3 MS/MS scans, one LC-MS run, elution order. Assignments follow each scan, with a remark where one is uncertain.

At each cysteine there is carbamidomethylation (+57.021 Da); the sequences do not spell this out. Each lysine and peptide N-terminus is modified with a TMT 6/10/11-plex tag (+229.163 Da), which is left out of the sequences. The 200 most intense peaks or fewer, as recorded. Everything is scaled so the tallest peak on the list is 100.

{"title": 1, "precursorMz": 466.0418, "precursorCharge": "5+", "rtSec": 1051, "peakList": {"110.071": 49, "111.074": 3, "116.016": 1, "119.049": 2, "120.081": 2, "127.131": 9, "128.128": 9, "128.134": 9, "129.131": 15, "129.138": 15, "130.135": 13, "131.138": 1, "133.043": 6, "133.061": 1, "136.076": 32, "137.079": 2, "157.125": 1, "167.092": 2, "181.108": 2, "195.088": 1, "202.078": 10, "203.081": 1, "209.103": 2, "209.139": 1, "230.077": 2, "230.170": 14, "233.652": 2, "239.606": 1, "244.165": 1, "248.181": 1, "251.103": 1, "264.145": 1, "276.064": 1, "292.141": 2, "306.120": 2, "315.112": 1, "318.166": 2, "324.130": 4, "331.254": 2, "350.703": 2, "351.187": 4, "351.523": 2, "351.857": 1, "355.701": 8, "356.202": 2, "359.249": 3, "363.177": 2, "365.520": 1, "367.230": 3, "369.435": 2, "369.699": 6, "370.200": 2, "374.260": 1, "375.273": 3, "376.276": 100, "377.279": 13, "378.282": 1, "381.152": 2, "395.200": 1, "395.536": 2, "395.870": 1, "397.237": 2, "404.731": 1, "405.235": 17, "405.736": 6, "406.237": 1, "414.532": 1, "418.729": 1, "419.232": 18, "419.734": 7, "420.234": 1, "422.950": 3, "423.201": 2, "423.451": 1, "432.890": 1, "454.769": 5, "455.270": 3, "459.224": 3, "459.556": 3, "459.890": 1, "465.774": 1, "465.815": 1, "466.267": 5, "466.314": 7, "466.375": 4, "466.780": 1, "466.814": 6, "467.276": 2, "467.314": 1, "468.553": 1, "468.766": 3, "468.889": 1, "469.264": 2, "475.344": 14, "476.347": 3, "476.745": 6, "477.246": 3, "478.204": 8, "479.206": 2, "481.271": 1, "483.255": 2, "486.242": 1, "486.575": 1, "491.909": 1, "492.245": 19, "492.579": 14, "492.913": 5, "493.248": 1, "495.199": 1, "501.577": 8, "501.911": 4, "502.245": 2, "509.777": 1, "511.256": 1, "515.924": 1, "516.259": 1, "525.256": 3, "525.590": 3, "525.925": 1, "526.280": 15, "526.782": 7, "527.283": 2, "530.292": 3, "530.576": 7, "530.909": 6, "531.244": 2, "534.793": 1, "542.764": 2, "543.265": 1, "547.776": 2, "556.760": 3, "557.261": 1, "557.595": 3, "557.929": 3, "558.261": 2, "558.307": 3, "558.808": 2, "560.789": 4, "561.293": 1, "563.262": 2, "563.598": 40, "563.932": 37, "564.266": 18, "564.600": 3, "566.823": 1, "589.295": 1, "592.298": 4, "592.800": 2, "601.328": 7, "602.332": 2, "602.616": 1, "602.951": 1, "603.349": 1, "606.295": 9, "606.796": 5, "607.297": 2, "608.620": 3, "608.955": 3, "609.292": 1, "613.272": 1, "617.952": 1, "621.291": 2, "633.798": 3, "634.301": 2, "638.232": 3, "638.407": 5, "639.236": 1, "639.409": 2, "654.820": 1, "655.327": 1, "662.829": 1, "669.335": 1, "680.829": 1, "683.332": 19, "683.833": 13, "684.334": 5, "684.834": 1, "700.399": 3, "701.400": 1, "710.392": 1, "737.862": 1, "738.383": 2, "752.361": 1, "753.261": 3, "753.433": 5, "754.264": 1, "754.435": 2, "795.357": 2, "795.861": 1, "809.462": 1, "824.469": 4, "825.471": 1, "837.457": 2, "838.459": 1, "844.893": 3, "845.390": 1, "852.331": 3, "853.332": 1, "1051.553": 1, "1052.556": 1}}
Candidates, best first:
1. HYAHVDCPRHADYVK (confidence 75%)
Peak annotations:
  110.071 imm(H)
  111.074 imm(H) isotope
  127.131 reporter ion
  128.128 reporter ion
  128.134 reporter ion
  129.131 reporter ion
  129.138 reporter ion
  130.135 reporter ion
  131.138 reporter ion
  133.043 imm(C(cam))
  136.076 imm(Y)
  137.079 imm(Y) isotope
  181.108 internal AH-CO
  209.103 internal AH
  230.170 cleaved tag
  276.064 internal DC
  318.166 b6+++
  324.130 internal HAD
  359.249 y1-NH3
  367.230 b1
  369.699 b4++
  370.200 b4++ isotope
  376.276 y1
  377.279 y1 isotope
  378.282 y1 2nd isotope
  419.232 b5++
  419.734 b5++ isotope
  420.234 b5++ 2nd isotope
  423.201 internal AHVD
  475.344 y2
  476.347 y2 isotope
  476.745 b6++
  477.246 b6++ isotope
  481.271 y6++
  501.577 b10+++
  501.911 b10+++ isotope
  502.245 b10+++ 2nd isotope
  525.256 b11+++
  525.590 b11+++ isotope
  525.925 b11+++ 2nd isotope
  530.292 b2
  556.760 b7++
  557.261 b7++ isotope
  563.598 b12+++
  563.932 b12+++ isotope
  564.266 b12+++ 2nd isotope
  564.600 b12+++ 3rd isotope
  601.328 b3
  602.332 b3 isotope
  617.952 b13+++
  638.407 y3
  639.409 y3 isotope
  683.332 b9++
  683.833 b9++ isotope
  684.334 b9++ 2nd isotope
  684.834 b9++ 3rd isotope
  710.392 a4
  738.383 b4
  753.433 y4
  754.435 y4 isotope
  809.462 a5
  824.469 y5
  825.471 y5 isotope
  837.457 b5
  838.459 b5 isotope
  844.893 b12++
  845.390 b12++ isotope

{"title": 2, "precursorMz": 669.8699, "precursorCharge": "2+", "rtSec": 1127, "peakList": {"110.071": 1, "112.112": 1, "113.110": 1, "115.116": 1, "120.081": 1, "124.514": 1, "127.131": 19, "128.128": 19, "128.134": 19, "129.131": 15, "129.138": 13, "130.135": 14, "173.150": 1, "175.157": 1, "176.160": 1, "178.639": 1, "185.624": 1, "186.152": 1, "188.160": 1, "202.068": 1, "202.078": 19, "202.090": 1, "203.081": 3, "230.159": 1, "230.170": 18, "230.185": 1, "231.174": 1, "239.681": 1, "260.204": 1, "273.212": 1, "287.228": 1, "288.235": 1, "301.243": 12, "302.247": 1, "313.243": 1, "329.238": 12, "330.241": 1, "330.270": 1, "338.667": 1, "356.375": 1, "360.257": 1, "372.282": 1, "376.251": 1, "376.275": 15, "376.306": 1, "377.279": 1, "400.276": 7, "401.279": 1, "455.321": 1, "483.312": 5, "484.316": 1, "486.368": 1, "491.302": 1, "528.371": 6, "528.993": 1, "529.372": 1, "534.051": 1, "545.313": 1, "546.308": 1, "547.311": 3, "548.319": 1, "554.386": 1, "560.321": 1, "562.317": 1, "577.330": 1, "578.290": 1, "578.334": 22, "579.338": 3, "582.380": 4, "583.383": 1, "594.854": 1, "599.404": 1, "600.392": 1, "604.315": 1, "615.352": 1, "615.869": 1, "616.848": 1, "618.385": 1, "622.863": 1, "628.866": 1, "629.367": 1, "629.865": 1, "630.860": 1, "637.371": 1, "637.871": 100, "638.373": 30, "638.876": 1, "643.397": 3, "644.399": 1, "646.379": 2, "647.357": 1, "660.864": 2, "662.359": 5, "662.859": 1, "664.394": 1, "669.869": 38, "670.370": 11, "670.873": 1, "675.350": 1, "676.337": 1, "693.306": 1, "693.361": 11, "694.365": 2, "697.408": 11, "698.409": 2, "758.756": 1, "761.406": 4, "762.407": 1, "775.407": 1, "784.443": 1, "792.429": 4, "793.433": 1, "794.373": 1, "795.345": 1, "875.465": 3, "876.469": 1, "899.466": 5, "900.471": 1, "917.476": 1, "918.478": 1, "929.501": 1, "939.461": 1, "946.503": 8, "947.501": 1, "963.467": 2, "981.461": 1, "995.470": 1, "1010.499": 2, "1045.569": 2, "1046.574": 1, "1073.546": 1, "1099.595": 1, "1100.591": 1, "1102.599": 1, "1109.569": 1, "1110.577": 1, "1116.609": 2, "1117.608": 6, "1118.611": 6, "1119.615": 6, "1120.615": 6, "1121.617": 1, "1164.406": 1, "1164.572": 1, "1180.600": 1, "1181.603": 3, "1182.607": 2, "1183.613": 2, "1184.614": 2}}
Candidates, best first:
1. VAM[Oxidation]VN[Deamidated]SDK (confidence 99%)
Bond coverage: 7 of 7; Order not fixed by the main ion series: none
Peak annotations:
  127.131 reporter ion
  128.128 reporter ion
  128.134 reporter ion
  129.131 reporter ion
  129.138 reporter ion
  130.135 reporter ion
  230.170 cleaved tag
  231.174 cleaved tag isotope
  301.243 a1
  302.247 a1 isotope
  329.238 b1
  330.241 b1 isotope
  338.667 y4-NH3++
  372.282 a2
  376.275 y1
  377.279 y1 isotope
  400.276 b2
  401.279 b2 isotope
  483.312 b3-CH4SO
  484.316 b3-CH4SO isotope
  491.302 y2
  547.311 b3
  548.319 b3 isotope
  560.321 y3-H2O
  578.334 y3
  579.338 y3 isotope
  582.380 b4-CH4SO
  583.383 b4-CH4SO isotope
  618.385 a4
  637.871 precursor-CH4SO++
  638.373 precursor-CH4SO++ isotope
  638.876 precursor-CH4SO++ 2nd isotope
  646.379 b4
  660.864 precursor-H2O++
  669.869 precursor++
  670.370 precursor++ isotope
  670.873 precursor++ 2nd isotope
  675.350 y4-H2O
  676.337 y4-NH3
  693.361 y4
  694.365 y4 isotope
  697.408 b5-CH4SO
  698.409 b5-CH4SO isotope
  761.406 b5
  762.407 b5 isotope
  775.407 y5-NH3
  784.443 b6-CH4SO
  792.429 y5
  793.433 y5 isotope
  875.465 y6-CH4SO
  876.469 y6-CH4SO isotope
  899.466 b7-CH4SO
  900.471 b7-CH4SO isotope
  939.461 y6
  946.503 y7-CH4SO
  947.501 y7-CH4SO isotope
  963.467 b7
  1010.499 y7

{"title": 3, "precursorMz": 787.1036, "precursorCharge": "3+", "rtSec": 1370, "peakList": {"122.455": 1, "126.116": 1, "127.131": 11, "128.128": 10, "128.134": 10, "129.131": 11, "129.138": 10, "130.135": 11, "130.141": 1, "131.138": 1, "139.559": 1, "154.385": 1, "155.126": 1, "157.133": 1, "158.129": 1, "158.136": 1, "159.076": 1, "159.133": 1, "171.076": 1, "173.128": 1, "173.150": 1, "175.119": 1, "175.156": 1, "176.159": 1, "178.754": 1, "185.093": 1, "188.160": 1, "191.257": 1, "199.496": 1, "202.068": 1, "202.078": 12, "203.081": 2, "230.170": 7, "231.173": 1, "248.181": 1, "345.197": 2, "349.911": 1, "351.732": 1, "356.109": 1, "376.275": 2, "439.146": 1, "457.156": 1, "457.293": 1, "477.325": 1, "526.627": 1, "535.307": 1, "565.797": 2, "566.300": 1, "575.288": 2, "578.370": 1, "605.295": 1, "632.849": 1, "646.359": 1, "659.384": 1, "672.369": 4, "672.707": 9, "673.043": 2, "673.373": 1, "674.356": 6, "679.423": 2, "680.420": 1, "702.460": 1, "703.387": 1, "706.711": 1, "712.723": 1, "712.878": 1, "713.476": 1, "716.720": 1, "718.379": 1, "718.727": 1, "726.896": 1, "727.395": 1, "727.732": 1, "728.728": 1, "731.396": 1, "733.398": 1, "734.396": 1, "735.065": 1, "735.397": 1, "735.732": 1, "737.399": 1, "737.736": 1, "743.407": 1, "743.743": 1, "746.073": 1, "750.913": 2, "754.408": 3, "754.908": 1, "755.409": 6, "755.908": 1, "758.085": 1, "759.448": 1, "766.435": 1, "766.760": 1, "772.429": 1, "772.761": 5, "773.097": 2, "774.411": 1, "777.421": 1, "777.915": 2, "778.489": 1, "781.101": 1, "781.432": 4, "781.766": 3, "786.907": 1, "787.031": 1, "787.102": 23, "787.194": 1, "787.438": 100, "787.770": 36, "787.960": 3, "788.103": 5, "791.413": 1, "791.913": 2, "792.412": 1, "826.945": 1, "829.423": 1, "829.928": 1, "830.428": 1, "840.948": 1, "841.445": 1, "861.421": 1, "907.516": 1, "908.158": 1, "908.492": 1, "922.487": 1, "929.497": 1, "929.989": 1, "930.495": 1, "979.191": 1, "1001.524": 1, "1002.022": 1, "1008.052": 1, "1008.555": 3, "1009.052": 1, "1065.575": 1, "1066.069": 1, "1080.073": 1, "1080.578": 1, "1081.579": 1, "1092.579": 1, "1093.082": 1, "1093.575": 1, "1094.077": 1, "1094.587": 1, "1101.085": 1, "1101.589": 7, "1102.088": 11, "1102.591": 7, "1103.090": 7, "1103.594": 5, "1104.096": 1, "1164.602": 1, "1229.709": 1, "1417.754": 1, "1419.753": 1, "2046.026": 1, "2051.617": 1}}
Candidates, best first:
1. DKPLTSESNEVTTTK plus a sodium ion in place of a proton (+21.982 Da), site not determined (confidence 40%)
Peak annotations:
  126.116 reporter ion
  127.131 reporter ion
  128.128 reporter ion
  128.134 reporter ion
  129.131 reporter ion
  129.138 reporter ion
  130.135 reporter ion
  130.141 reporter ion
  131.138 reporter ion
  230.170 cleaved tag
  231.173 cleaved tag isotope
  345.197 b1
  351.732 b2++
  376.275 y1
  477.325 y2
  565.797 y8++
  566.300 y8++ isotope
  578.370 y3
  672.369 y14+++
  679.423 y4
  680.420 y4 isotope
  702.460 b2
  778.489 y5
  781.101 precursor-H2O+++
  781.432 precursor-NH3+++
  781.766 precursor-NH3+++ isotope
  787.102 precursor+++
  791.413 b10++
  791.913 b10++ isotope
  792.412 b10++ 2nd isotope
  829.423 y13++
  829.928 y13++ isotope
  830.428 y13++ 2nd isotope
  840.948 b11++
  841.445 b11++ isotope
  929.497 y6
  1008.052 y14++
  1008.555 y14++ isotope
  1009.052 y14++ 2nd isotope
  1229.709 b7

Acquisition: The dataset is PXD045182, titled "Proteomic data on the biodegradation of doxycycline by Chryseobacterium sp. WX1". Sample species: Chryseobacterium sp. P567. The peptides result from digestion with trypsin. For these measurements the instrument was Orbitrap Exploris 480 and fragmentation was done by HCD.